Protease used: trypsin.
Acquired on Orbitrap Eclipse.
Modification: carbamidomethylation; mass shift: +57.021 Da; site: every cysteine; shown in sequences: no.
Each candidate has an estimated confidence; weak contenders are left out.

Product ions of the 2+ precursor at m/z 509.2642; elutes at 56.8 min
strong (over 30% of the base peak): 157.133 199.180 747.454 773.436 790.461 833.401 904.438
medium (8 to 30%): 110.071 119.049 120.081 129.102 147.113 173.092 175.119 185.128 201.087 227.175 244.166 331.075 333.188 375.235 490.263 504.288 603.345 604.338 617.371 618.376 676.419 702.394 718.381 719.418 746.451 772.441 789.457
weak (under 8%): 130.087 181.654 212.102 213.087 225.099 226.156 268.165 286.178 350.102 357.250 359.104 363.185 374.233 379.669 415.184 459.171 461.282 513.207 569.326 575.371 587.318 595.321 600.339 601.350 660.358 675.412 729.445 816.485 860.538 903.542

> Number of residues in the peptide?
A total of 9 residues.

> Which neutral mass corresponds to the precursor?
Take the m/z, subtract 1.00728, multiply what remains by 2, and you get 1016.514 Da.

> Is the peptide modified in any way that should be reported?
Modifications to report: none.

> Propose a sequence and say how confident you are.
LADDIDISR
How sure: 99%

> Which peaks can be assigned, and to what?
175.119	y1 +R
375.235	y3 +IS
490.263	y4 +D
603.345	y5 +I
718.381	y6 +D
833.401	y7 +D
904.438	y8 +A
185.128	b2 +LA
415.184	b4 +DD
157.133	a2
459.171	int. DDID

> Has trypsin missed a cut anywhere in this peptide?
Count: 0.